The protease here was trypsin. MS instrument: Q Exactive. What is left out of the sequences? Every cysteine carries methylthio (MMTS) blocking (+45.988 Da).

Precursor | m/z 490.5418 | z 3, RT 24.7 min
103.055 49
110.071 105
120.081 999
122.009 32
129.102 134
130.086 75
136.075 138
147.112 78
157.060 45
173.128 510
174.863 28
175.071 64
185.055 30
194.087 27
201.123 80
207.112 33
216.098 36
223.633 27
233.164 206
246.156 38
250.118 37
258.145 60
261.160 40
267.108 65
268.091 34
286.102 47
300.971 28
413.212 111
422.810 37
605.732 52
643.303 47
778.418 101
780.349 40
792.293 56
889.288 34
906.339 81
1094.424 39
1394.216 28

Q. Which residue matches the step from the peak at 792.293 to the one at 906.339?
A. The difference is 114.046, which corresponds to asparagine (N), residue mass 114.043.

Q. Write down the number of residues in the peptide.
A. A total of 12 residues.

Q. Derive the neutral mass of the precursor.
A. M = (m/z − 1.00728) × 3 = 1468.604 Da.

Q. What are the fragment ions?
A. immonium H 110.071; immonium F 120.081; y1-H2O 129.102; y1-NH3 130.086; y1 147.112; y3++ 207.112; int. TN 216.098; a2 233.164; y2-H2O 258.145; b2 261.160; int. EH 267.108; y3 413.212; y5 643.303; y6 792.293; y7 906.339; y9 1094.424

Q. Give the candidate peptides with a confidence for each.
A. FLDSTNCTEHEK
Probability: 0.99
Lower-ranked matches: nothing close

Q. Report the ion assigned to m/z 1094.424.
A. The identity of the m/z 1094.424 peak is y9: the last 9 residues (STNCTEHEK), charge 1+.

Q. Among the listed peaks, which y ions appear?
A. y1, y3, y5, y6, y7 and y9.